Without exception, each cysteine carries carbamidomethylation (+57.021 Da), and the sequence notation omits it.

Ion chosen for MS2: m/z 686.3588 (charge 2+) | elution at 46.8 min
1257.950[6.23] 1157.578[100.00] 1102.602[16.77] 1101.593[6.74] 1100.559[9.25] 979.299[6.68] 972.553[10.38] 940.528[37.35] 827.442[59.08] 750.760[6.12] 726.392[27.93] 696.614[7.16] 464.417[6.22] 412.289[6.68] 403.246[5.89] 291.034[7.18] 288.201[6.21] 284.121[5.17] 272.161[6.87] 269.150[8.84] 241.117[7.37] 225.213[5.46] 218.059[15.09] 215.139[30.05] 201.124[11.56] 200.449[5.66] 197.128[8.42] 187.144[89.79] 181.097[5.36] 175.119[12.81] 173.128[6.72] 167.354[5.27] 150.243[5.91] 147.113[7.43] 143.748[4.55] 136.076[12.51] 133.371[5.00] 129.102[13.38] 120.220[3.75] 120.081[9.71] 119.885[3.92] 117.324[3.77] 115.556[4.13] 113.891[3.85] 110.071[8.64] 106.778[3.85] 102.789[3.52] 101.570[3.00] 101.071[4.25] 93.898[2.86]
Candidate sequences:
* TIGCLTGSFFLR [almost certain]
Modifications: only the fixed ones | Elemental formula: C62H98N16O17S | Mass error: +1.0 ppm | Intensity explained: 63% | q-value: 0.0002 | Neutral mass: 1370.703 Da | Stretches of unproven order: T1-I2, G7-F10
Peak labels: 1157.578 y10, 187.144 a2, 827.442 y7, 940.528 y8, 215.139 b2, 726.392 y6, 218.059 internal GC, 175.119 y1, 120.081 F immonium, 1100.559 y9, 197.128 b2-18, 272.161 b3, 288.201 y2

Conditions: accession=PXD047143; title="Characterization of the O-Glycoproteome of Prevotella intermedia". Sample: Prevotella intermedia ATCC 25611 = DSM 20706. Conditions of this sample: strain: ATCC 25611. The protein sample was treated with trypsin for digestion. Measurements were performed with Orbitrap Fusion Lumos as the instrument.